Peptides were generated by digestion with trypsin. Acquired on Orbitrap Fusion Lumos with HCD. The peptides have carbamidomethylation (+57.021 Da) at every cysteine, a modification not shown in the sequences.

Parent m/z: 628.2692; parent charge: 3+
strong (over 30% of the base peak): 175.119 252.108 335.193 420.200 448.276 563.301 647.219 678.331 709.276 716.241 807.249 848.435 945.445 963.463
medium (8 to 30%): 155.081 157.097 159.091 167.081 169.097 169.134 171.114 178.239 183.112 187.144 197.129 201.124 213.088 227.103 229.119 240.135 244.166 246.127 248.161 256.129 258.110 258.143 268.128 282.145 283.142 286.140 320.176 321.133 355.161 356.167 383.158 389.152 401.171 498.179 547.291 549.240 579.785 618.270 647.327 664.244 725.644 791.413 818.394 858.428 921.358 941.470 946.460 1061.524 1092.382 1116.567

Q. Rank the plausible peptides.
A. HNS(+79.97)VECLDGLDDISTK [99%]

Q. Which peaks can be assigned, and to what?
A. 248.161 is y2+ +TK; 335.193 is y3+ +S; 448.276 is y4+ +I; 563.301 is y5+ +D; 678.331 is y6+ +D; 791.413 is y7+ +L; 848.435 is y8+ +G; 963.463 is y9+ +D; 252.108 is b2+ +HN; 647.219 is b5+ +S(+79.97)VE; 807.249 is b6+ +C; 1092.382 is b9+ +LDG; 945.445 is y9-H2O+; 321.133 is b3-H3PO4+; 420.200 is b4-H3PO4+; 549.240 is b5-H3PO4+; 709.276 is b6-H3PO4+; 171.114 is internal GL; 183.112 is internal IS-H2O; 201.124 is internal IS; 229.119 is internal VE; 286.140 is internal LDG

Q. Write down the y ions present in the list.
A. y2, y3, y4, y5, y6, y7, y8 and y9.

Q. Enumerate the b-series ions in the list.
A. b2, b5, b6 and b9.